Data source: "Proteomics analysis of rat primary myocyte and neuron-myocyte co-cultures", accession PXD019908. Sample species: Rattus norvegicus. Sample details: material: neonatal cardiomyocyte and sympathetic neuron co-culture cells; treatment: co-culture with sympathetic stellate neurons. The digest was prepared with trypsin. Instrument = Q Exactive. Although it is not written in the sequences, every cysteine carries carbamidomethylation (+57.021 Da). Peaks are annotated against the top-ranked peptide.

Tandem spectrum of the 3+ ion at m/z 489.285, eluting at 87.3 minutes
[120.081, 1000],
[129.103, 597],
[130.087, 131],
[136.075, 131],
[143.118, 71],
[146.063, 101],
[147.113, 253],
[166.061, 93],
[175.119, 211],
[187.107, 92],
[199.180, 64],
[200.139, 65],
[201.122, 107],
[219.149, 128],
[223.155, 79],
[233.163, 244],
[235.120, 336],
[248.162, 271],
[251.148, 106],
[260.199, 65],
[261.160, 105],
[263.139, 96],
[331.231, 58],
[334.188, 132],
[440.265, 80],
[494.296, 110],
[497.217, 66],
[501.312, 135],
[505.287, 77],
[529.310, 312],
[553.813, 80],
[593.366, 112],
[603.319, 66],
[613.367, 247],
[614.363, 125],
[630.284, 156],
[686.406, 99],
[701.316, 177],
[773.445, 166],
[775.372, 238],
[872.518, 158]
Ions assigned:
y1	147.113
y2	248.162
y6	686.406
y7	773.445
y8	872.518
y9²⁺	505.287
y10²⁺	553.813
b2	261.160
y1-H2O	129.103
y1-NH3	130.087
a2	233.163
int VPH	334.188
imm. F	120.081
Proposed peptide: IFVPHVSPLLDTK - 0.99
Elemental formula: C70H112N16O18
Theoretical neutral mass: 1464.8341 Da
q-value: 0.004
From protein: Secernin 3 (Scrn3, A0A0G2K189)
Precursor neutral mass: 1464.833 Da
Termini: one end was not made by the enzyme
Residues whose order the peaks leave open: I1-F2, P8-D11